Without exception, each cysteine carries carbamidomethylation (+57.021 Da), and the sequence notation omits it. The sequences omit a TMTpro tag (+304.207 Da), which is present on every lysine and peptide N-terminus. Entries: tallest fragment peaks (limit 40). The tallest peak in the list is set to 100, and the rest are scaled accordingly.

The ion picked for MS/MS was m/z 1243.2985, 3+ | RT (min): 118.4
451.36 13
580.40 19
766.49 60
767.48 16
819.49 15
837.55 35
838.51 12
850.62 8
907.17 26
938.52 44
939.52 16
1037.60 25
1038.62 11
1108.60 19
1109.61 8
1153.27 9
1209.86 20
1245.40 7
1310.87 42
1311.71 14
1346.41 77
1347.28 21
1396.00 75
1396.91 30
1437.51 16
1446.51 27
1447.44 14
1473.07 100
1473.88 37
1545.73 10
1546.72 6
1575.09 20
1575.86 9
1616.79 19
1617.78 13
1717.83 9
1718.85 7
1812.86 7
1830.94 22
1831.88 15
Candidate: AVTNEPEEEELATLSEEEIAMAVTAWEK, probability 90%
Modified residues: only the fixed ones | Calculated monoisotopic mass: 3726.8683 Da | Precursor mass error: +1.4 ppm | Matched intensity: 86% | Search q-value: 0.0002 | From protein: Methionine--tRNA ligase, cytoplasmic (MARS1, P56192) | Taxon: Homo sapiens | Observed mass: 3726.874 Da | Order not shown by the fragments: A1-E5, P6-L11, S15-E18
Assignments: 451.36 (y1); 580.40 (y2); 766.49 (y3); 767.48 (y3 M+1); 819.49 (b5); 837.55 (y4); 838.51 (y4 M+1); 907.17 (b14-H2O 2+); 938.52 (y5); 939.52 (y5 M+1); 1037.60 (y6); 1038.62 (y6 M+1); 1108.60 (y7); 1109.61 (y7 M+1); 1153.27 (b18 2+); 1209.86 (b19 2+); 1245.40 (b20 2+); 1310.87 (b21 2+ or y9); 1346.41 (b22 2+); 1396.00 (b23 2+); 1437.51 (b24-H2O 2+); 1446.51 (b24 2+ or y23-H2O 2+); 1473.07 (b25-H2O 2+); 1545.73 (b11); 1546.72 (b11 M+1); 1575.09 (b26 2+); 1616.79 (b12); 1617.78 (b12 M+1); 1717.83 (b13); 1718.85 (b13 M+1); 1812.86 (b14-H2O); 1830.94 (b14); 1831.88 (b14 M+1)

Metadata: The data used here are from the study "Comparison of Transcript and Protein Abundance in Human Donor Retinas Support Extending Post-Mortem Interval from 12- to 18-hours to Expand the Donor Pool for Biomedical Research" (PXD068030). The sample under study is from Homo sapiens. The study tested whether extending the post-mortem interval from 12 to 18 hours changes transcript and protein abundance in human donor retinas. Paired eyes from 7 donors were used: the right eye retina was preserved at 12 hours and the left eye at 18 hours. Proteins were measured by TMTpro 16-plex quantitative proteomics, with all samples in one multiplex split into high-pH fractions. Conditions of this sample: material: retina (macular punch inferior to fovea); mixed in multiplex: post-mortem interval 12 h and 18 h, 7 donors; fraction: high pH fraction 21% acetonitrile. The digesting enzyme was trypsin. Mass spectrometer Orbitrap Eclipse, fragmentation CID. Fragment tolerance: 0.5 m/z.